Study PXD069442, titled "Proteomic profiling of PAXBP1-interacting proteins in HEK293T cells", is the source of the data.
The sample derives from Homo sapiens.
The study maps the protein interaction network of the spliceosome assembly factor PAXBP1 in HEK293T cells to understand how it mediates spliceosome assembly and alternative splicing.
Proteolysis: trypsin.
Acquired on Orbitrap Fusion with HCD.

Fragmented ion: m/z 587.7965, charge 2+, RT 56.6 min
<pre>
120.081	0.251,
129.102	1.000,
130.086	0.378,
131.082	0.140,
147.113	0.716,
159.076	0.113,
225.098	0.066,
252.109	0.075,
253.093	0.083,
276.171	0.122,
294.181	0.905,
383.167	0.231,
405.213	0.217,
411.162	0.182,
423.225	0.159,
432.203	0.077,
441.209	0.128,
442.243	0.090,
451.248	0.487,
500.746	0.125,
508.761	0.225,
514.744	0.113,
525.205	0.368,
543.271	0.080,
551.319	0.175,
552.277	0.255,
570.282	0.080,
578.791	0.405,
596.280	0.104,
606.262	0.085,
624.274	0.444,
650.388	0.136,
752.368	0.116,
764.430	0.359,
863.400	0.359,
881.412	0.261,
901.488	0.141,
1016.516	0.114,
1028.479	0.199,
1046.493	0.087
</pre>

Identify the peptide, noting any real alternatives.
1. ASDHNVKEFK [very high]

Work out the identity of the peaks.
120.081: imm F
129.102: y1-H2O
130.086: y1-NH3
131.082: a2
147.113: y1
159.076: b2
225.098: int DH-CO
252.109: int HN
253.093: int DH
276.171: y2-H2O
294.181: y2
383.167: a4
405.213: y3-H2O
411.162: b4
423.225: y3
432.203: b8-H2O²⁺
441.209: b8²⁺
442.243: y7-H2O²⁺
451.248: y7²⁺
508.761: y8²⁺
514.744: b9²⁺
525.205: b5
543.271: y9-H2O²⁺
551.319: y4
552.277: y9²⁺
578.791: precursor-H2O²⁺
596.280: a6
606.262: b6-H2O
624.274: b6
650.388: y5
752.368: b7
764.430: y6
863.400: b8-H2O
881.412: b8
901.488: y7
1016.516: y8
1028.479: b9

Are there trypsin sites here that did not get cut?
Total missed: 1 (after K7).